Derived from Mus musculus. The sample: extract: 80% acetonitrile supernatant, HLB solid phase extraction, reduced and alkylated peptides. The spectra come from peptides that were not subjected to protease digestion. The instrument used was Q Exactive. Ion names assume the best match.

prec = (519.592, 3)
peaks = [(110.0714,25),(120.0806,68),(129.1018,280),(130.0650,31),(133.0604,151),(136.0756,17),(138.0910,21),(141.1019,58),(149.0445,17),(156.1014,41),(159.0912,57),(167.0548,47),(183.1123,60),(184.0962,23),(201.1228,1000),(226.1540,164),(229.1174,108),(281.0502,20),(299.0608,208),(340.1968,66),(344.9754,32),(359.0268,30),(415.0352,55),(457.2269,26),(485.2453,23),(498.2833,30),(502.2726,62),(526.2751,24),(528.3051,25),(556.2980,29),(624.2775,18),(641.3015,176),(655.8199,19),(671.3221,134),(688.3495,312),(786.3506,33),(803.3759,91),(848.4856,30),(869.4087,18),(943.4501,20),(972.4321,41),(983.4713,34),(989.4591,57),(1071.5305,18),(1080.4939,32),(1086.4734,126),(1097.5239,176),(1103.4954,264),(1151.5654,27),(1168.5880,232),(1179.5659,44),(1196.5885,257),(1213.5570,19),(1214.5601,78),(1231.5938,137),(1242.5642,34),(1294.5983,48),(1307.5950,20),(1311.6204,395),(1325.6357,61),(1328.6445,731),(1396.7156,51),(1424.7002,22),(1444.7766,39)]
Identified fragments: 201.1228 (a2+) | 1328.6445 (y10+) | 1311.6204 (y10-NH3+) | 688.3495 (y5+) | 1103.4954 (y8+) | 641.3015 (int PKNWD) | 226.1540 (int PK) | 133.0604 (y1+) | 1231.5938 (y9+) | 671.3221 (y5-NH3+) | 1086.4734 (y8-NH3+) | 229.1174 (b2+) | 803.3759 (y6+) | 1214.5601 (y9-NH3+) | 340.1968 (int PKN) | 502.2726 (y4+) | 1325.6357 (b10+) | 159.0912 (immonium W) | 989.4591 (y7+) | 1396.7156 (a11+) | 972.4321 (y7-NH3+) | 786.3506 (y6-NH3+) | 556.2980 (int WRNV) | 457.2269 (int WRN) | 526.2751 (int PKNW) | 485.2453 (y4-NH3+) | 1424.7002 (b11+) | 655.8199 (y10-H2O++) | 869.4087 (b7+)
Match: DLPKNWDWRNVN
Estimated confidence: very high
Monoisotopic mass: 1555.7532 Da; Share of listed intensity explained: 68%; Measured neutral mass: 1555.754 Da